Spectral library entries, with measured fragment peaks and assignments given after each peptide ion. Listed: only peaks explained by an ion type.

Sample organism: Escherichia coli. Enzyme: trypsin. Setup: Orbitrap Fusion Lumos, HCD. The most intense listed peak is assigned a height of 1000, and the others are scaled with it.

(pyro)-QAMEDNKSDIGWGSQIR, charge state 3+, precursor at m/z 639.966
[
159.092 ... 357 W immonium
171.113 ... 38 internal IG
175.120 ... 73 y(1)
216.114 ... 63 internal GW-CO
244.109 ... 126 internal GW
261.091 ... 43 internal ME
288.204 ... 78 y(2)
314.118 ... 104 b(3)
365.189 ... 93 y(6)-NH3++
373.702 ... 171 y(6)++
402.213 ... 105 y(7)++
416.263 ... 34 y(3)
458.755 ... 37 y(8)++
501.697 ... 43 b(9)++
503.296 ... 182 y(4)
560.317 ... 1000 y(5)
586.750 ... 84 b(11)++
633.962 ... 41 precursor-H2O+++
634.296 ... 67 precursor-NH3+++
679.791 ... 45 b(12)++
680.855 ... 38 y(12)++
708.301 ... 56 b(13)++
738.369 ... 87 y(13)++
746.397 ... 281 y(6)
802.890 ... 65 y(14)++
803.419 ... 484 y(7)
1002.386 ... 573 b(9)
1115.470 ... 167 b(10)
1154.481 ... 51 b(11)-H2O
1155.472 ... 56 b(11)-NH3
1172.491 ... 275 b(11)
]
Match confidence: very high

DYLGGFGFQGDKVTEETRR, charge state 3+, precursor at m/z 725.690
[
175.119 ... 47 y(1)
228.135 ... 16 internal LGG
249.160 ... 31 internal YL-CO
251.103 ... 352 a(2)
277.155 ... 30 internal YL
279.098 ... 317 b(2)
392.183 ... 75 b(3)
449.205 ... 28 b(4)
506.227 ... 19 b(5)
509.788 ... 44 y(8)++
595.298 ... 109 y(16)+++
595.812 ... 36 y(10)++
632.993 ... 222 y(17)+++
653.295 ... 23 b(6)
659.842 ... 24 y(11)++
660.343 ... 35 y(11)++ M+1
687.346 ... 16 y(18)+++
687.682 ... 39 y(18)+++ M+1
719.683 ... 66 precursor-H2O+++
720.017 ... 117 precursor-NH3+++
733.376 ... 45 y(12)++
753.376 ... 16 y(13)-NH3++
761.887 ... 284 y(13)++
835.421 ... 116 y(14)++
863.932 ... 256 y(15)++
883.437 ... 19 y(16)-H2O++
883.932 ... 53 y(16)-NH3++
892.443 ... 1000 y(16)++
948.985 ... 330 y(17)++
1018.568 ... 24 y(8)
]
Match confidence: very high